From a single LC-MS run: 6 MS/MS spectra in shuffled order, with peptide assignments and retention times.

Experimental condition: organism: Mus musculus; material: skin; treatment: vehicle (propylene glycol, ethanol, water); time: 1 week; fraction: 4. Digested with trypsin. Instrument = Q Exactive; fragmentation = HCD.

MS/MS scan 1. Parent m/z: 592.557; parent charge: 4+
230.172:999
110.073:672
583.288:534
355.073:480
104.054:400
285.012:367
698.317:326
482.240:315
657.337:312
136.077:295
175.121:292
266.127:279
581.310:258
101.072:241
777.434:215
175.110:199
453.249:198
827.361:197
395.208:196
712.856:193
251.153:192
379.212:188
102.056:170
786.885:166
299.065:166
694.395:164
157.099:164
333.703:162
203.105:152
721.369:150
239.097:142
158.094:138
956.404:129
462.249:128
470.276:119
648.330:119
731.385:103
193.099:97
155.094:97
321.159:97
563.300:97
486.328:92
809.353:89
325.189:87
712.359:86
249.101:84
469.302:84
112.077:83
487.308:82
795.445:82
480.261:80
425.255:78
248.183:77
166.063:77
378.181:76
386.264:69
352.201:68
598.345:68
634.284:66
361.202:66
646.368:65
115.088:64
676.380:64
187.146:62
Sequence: TTIHQLTMQK(+229.16)EEDTSGYR (very strong, 99%)
Annotated peaks: 175.12: y1 | 395.21: y3 | 482.24: y4 | 583.29: y5 | 698.32: y6 | 827.36: y7 | 956.40: y8 | 657.34: y9++ | 721.37: y10++ | 786.89: y11++ | 203.11: b2 | 453.25: b4 | 581.31: b5 | 694.40: b6 | 795.45: b7 | 158.09: y1-NH3 | 321.16: y2-NH3 | 378.18: y3-NH3 | 809.35: y7-H2O | 648.33: y9-H2O++ | 712.36: y10-H2O++ | 712.86: y10-NH3++ | 563.30: b5-H2O | 676.38: b6-H2O | 777.43: b7-H2O | 175.11: a2 | 425.26: a4 | 251.15: int IH | 266.13: int HQ | 352.20: int TIH | 379.21: int IHQ | 480.26: int TIHQ | 486.33: int QK(+229.16) | 731.39: int K(+229.16)EED | 101.07: immonium Q | 102.06: immonium E | 104.05: immonium M | 110.07: immonium H | 136.08: immonium Y | 230.17: cleaved tag
tR = 30.2 min

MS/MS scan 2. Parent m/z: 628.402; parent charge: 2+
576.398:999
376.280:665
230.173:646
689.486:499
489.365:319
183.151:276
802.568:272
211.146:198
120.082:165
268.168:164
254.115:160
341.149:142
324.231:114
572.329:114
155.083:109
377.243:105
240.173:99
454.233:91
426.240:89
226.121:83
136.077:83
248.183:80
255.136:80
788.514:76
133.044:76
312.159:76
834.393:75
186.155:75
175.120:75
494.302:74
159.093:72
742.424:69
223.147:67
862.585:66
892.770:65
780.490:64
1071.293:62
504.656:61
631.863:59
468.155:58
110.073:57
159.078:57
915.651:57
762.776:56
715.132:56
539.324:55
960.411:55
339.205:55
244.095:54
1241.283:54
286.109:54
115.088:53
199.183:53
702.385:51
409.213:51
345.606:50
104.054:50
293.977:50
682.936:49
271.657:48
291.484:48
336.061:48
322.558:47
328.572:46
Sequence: DAGPLLISLK(+229.16) (very strong, 99%)
Annotated peaks: 376.28: y1 | 489.37: y2 | 576.40: y3 | 689.49: y4 | 802.57: y5 | 915.65: y6 | 244.10: b3 | 341.15: b4 | 454.23: b5 | 159.08: a2 | 426.24: a5 | 226.12: int AGP | 268.17: int GPL | 324.23: int PLL | 339.21: int AGPL | 230.17: cleaved tag
tR = 80.6 min

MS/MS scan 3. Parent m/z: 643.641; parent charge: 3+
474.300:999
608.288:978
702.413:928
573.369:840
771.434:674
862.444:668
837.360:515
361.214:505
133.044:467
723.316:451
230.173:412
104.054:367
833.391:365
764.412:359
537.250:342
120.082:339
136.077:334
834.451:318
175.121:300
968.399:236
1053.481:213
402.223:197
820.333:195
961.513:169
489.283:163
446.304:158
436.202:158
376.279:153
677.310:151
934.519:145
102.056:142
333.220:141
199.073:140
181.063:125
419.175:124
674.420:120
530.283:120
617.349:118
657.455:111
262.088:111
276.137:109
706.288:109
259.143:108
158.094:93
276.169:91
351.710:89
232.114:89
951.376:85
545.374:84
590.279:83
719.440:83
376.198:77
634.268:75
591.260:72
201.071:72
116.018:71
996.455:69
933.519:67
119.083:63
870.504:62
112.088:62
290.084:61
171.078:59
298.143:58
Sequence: (+229.16)-MIVEC(+57.02)VMNN(+0.98)ATC(+57.02)TR (very strong, 99%)
Annotated peaks: 175.12: y1 | 276.17: y2 | 436.20: y3 | 537.25: y4 | 608.29: y5 | 723.32: y6 | 837.36: y7 | 968.40: y8 | 361.21: b1 | 474.30: b2 | 573.37: b3 | 702.41: b4 | 862.44: b5 | 961.51: b6 | 158.09: y1-NH3 | 259.14: y2-NH3 | 419.18: y3-NH3 | 590.28: y5-H2O | 591.26: y5-NH3 | 706.29: y6-NH3 | 820.33: y7-NH3 | 951.38: y8-NH3 | 333.22: a1 | 446.30: a2 | 545.37: a3 | 674.42: a4 | 834.45: a5 | 933.52: a6 | 262.09: int TC(+57.02) | 290.08: int EC(+57.02) | 102.06: immonium E | 104.05: immonium M | 112.09: immonium R-NH3 | 133.04: immonium C(cam) | 230.17: cleaved tag
tR = 67.3 min

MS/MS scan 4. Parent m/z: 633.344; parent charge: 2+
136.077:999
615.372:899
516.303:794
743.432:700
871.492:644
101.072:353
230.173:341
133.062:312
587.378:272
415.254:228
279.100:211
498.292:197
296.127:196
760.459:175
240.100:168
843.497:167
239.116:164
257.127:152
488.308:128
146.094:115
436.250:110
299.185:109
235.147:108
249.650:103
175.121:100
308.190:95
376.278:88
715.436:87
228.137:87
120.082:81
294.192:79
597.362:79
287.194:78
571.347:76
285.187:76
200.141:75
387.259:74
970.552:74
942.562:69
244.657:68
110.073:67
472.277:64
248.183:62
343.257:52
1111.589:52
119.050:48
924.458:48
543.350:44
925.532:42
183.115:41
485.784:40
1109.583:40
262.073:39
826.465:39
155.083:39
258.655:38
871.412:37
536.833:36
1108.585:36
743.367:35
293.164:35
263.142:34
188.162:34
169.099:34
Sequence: (+229.16)-GQTVQQVYN (very strong, 99%)
Annotated peaks: 133.06: y1 | 296.13: y2 | 287.19: b1 | 415.25: b2 | 516.30: b3 | 615.37: b4 | 743.43: b5 | 871.49: b6 | 970.55: b7 | 279.10: y2-NH3 | 498.29: b3-H2O | 597.36: b4-H2O | 387.26: a2 | 488.31: a3 | 587.38: a4 | 715.44: a5 | 843.50: a6 | 942.56: a7 | 200.14: int VQ-CO | 228.14: int VQ | 235.15: int VY-CO | 257.13: int QQ | 263.14: int VY | 101.07: immonium Q | 136.08: immonium Y | 230.17: cleaved tag
tR = 34.5 min

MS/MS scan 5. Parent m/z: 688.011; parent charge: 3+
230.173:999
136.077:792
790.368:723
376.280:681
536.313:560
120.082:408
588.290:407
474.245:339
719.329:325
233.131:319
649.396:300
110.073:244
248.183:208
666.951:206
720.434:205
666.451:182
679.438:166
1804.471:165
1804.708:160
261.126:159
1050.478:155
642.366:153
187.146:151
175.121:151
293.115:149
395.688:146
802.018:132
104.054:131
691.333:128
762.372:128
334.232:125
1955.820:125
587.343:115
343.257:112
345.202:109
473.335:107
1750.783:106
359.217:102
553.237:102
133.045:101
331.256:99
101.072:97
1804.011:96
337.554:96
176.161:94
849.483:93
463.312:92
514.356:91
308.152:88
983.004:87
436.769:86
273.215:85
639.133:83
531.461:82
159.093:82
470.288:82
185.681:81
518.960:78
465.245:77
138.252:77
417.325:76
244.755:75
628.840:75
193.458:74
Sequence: (+229.16)-EN(+0.98)NMAPYYEALC(+57.02)K(+229.16) (strong, 95%)
Annotated peaks: 376.28: y1 | 536.31: y2 | 649.40: y3 | 720.43: y4 | 849.48: y5 | 359.22: b1 | 474.25: b2 | 588.29: b3 | 719.33: b4 | 790.37: b5 | 1050.48: b7 | 691.33: a4 | 762.37: a5 | 553.24: int PYYE | 104.05: immonium M | 133.05: immonium C(cam) | 136.08: immonium Y | 230.17: cleaved tag
tR = 74.7 min

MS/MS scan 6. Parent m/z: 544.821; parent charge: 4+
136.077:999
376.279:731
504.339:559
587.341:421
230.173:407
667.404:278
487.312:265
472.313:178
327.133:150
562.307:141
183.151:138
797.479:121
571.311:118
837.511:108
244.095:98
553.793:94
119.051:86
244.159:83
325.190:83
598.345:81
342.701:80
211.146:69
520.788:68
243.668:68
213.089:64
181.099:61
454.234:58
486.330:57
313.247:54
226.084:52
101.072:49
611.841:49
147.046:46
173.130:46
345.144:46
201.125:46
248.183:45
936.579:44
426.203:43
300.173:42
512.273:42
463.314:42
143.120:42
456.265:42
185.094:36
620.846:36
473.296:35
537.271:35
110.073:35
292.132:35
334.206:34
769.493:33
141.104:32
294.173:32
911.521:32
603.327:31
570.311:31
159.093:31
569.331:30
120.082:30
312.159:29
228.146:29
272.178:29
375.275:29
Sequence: NK(+229.16)DPLNETVVGLYQK(+229.16) (very strong, 99%)
Annotated peaks: 376.28: y1 | 504.34: y2 | 667.40: y3 | 334.21: y3++ | 837.51: y5 | 936.58: y6 | 472.31: b2 | 587.34: b3 | 294.17: b3++ | 342.70: b4++ | 797.48: b5 | 911.52: b6 | 456.27: b6++ | 520.79: b7++ | 571.31: b8++ | 620.85: b9++ | 486.33: y2-H2O | 487.31: y2-NH3 | 244.16: y2-NH3++ | 228.15: b2-NH3++ | 569.33: b3-H2O | 570.31: b3-NH3 | 512.27: b7-NH3++ | 562.31: b8-H2O++ | 611.84: b9-H2O++ | 173.13: int TV-CO | 183.15: int PL-CO | 185.09: int DP-CO | 201.13: int TV | 211.15: int PL | 213.09: int DP | 226.08: int NE-H2O | 244.10: int NE | 292.13: int YQ | 325.19: int PLN | 327.13: int NET-H2O | 345.14: int NET | 454.23: int PLNE | 473.30: int K(+229.16)D | 101.07: immonium Q | 136.08: immonium Y | 230.17: cleaved tag
tR = 59.0 min